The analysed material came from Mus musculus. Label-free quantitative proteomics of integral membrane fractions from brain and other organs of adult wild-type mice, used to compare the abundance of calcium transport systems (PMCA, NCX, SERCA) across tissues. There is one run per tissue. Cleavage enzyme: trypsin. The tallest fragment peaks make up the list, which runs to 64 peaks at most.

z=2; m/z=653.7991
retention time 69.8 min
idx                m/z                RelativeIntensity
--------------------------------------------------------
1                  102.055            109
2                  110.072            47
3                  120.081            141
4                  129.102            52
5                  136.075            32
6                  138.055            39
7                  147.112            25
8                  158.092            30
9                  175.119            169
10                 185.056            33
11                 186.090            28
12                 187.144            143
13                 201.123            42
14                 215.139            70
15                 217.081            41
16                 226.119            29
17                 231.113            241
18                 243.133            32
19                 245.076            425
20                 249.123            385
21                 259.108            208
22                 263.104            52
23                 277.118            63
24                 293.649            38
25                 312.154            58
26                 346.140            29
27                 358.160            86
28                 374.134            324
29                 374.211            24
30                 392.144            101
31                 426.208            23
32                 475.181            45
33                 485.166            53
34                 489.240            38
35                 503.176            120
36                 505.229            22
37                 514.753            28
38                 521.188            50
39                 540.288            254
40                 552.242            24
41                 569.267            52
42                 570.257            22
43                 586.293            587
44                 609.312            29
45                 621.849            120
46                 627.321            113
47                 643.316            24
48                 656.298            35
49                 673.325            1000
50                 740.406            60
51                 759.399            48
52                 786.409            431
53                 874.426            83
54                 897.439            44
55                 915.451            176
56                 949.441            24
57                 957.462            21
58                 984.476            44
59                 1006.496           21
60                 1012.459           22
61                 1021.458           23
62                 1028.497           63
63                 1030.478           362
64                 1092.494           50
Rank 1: EDFEPSVEQAR [very high]
Modifications: none
Precursor error: -0.0 ppm
Share of listed intensity explained: 30%
Bonds covered: 5 of 10
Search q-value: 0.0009
Protein match: DNA repair protein RAD52 homolog (Rad52, P43352)
Position in protein: 195-205
Species: Mus musculus
Neutral mass: 1305.584 Da
Order taken from the database: E1-D2, P5-E8, Q9-A10
Marked peaks:
m/z 786.409: y7
m/z 245.076: b2
m/z 374.134: b3-H2O
m/z 915.451: y8
m/z 175.119: y1
m/z 120.081: imm(F)
m/z 503.176: b4-H2O
m/z 102.055: a1
m/z 392.144: b3
m/z 521.188: b4
m/z 897.439: y8-H2O
m/z 217.081: a2
m/z 158.092: y1-NH3
m/z 374.211: y3